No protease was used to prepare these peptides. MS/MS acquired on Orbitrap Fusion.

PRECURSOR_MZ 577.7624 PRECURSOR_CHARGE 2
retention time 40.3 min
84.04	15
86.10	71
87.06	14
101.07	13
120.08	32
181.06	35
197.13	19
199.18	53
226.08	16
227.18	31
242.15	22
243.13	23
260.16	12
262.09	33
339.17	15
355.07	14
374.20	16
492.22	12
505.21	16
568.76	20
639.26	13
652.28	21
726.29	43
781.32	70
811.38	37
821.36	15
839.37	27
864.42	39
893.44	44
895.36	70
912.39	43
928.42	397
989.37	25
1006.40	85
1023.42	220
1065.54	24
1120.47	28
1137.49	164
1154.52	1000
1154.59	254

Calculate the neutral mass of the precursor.
1153.510 Da. Working: subtract the proton mass 1.00728 from the m/z, then multiply by 2.

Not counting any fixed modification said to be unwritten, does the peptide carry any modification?
Yes, this peptide has oxidation on M2.

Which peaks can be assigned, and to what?
260.16 (y2 +QI), 374.20 (y3 +N), 893.44 (y7), 262.09 (b2 +NM[+15.9949]), 505.21 (b4 +KD), 652.28 (b5 +F), 781.32 (b6 +E), 895.36 (b7 +N), 1023.42 (b8 +Q), 242.15 (y2-H2O), 243.13 (y2-NH3), 1006.40 (b8-NH3), 87.06 (a1), 568.76 (prec-H2O++), 1154.52 (prec), 86.10 (immonium L/I), 101.07 (immonium Q), 120.08 (immonium F)

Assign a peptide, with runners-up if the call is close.
NM[+15.9949]KDFENQI (0.99)

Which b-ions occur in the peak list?
b2, b4, b5, b6, b7 and b8.

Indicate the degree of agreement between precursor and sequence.
theoretical_mz=577.7610; error=+2.5 ppm.

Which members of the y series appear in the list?
y2, y3 and y7.